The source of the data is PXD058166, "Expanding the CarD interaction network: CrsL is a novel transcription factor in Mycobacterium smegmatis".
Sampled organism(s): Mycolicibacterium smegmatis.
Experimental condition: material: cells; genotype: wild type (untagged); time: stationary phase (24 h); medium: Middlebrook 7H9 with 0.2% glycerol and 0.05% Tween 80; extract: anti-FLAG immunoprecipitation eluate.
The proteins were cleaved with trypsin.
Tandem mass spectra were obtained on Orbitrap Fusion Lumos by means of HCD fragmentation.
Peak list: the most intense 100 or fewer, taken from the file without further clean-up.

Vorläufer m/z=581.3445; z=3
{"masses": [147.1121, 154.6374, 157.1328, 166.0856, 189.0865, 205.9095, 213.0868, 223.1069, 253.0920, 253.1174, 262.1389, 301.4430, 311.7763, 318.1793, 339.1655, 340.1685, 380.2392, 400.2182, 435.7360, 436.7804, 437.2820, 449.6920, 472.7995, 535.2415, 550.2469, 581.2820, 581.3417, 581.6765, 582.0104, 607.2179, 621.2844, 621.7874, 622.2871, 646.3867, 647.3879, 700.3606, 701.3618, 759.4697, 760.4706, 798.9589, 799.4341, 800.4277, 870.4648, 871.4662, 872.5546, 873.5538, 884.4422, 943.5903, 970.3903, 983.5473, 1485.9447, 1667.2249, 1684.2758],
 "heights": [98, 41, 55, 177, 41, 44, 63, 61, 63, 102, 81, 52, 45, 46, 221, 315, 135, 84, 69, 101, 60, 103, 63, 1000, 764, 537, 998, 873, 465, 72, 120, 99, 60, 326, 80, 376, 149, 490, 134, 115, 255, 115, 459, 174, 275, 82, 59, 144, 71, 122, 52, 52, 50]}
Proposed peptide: DRIVSEVAIILRTEK
P(correct): 90%
Modified residues: none
Precursor mass error: +1.1 ppm
Share of listed intensity explained: 56%
Backbone bonds with an ion: 6 of 14
Protein: Glycerol-3-phosphate dehydrogenase (MSMEG_1736, A0QT70)
Location: 273-287
Organism: Mycolicibacterium smegmatis
Precursor neutral mass: 1741.012 Da
Annotation: 147.1121 [y1]; 380.2392 [y6(2+)]; 400.2182 [b7(2+)]; 435.7360 [b8(2+)]; 436.7804 [y7(2+)]; 437.2820 [y7(2+) iso1]; 581.3417 [precursor(3+)]; 581.6765 [precursor(3+) iso1]; 582.0104 [precursor(3+) iso2]; 646.3867 [y5]; 647.3879 [y5 iso1]; 700.3606 [b6]; 701.3618 [b6 iso1]; 759.4697 [y6]; 760.4706 [y6 iso1]; 799.4341 [b7]; 870.4648 [b8]; 871.4662 [b8 iso1]; 872.5546 [y7]; 873.5538 [y7 iso1]; 943.5903 [y8]; 983.5473 [b9]